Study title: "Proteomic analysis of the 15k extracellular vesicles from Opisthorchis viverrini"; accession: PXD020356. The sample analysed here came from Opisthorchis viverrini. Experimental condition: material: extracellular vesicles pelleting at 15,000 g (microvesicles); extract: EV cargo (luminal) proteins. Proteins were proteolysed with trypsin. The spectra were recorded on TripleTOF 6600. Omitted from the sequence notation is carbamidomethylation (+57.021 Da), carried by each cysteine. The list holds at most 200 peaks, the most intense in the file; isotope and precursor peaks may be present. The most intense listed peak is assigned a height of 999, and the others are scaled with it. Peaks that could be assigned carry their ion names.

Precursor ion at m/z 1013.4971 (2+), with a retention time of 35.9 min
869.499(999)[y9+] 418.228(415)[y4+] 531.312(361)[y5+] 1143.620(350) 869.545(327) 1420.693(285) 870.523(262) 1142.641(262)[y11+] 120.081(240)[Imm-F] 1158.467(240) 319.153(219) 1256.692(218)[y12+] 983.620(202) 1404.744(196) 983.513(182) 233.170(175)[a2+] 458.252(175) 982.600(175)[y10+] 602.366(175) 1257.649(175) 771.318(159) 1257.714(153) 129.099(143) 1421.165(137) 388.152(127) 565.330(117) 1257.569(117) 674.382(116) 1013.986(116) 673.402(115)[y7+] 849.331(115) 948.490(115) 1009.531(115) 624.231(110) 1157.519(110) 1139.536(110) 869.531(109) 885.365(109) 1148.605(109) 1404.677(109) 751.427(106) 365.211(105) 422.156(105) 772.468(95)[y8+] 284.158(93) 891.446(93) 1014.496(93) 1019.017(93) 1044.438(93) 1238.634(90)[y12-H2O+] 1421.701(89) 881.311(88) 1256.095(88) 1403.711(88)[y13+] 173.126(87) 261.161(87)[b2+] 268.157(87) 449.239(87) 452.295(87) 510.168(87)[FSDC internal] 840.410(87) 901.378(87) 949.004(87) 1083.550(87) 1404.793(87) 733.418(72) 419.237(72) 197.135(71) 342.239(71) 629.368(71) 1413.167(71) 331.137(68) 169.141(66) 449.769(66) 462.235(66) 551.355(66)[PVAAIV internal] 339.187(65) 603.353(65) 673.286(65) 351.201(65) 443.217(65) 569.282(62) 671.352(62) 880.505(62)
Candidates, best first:
#1 IFSDCFNCLPVAAIVGDK: 99%
Modifications: only the fixed ones | Monoisotopic mass: 2024.9700 Da | Precursor error: +4.8 ppm | Matched intensity: 30% | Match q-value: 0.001 | Measured neutral mass: 2024.980 Da | Residues whose order the peaks leave open: I1-F2, S3-C5, V15-K18